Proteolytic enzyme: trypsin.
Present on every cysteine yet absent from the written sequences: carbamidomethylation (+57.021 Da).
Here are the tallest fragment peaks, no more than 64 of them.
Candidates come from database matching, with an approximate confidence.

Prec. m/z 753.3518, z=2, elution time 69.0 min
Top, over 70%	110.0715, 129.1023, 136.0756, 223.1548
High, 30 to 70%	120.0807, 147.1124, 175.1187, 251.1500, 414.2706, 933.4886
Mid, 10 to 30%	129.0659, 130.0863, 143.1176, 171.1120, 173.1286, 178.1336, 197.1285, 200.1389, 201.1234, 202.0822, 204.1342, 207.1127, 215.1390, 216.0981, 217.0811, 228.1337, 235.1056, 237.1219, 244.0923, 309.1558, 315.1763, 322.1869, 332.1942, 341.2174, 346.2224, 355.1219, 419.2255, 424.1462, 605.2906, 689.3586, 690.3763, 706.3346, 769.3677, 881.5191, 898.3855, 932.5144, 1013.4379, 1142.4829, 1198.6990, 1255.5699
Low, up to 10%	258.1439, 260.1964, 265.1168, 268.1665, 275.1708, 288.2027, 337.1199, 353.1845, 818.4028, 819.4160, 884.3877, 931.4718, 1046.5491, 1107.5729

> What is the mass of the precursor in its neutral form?
1504.689 Da, found by subtracting 1.00728 from the m/z and multiplying the difference by 2.

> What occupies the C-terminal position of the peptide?
Arginine [R].

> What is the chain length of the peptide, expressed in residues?
Length: 12 residues.

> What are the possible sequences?
HIIEEDLYCASR
Posterior probability: 90%

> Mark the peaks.
Imm-H 110.0715; Imm-Y 136.0756; y_1 175.1187; a_2 223.1548; b_2 251.1500; y_3-H2O 315.1763; b_3-H2O 346.2224; y_6 769.3677; y_7 884.3877; y_8 1013.4379; y_9 1142.4829; y_10 1255.5699

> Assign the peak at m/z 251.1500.
m/z 251.1500 is labelled b_2, which refers to the first 2 residues (HI), charge 1+.

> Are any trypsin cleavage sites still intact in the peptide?
It has none.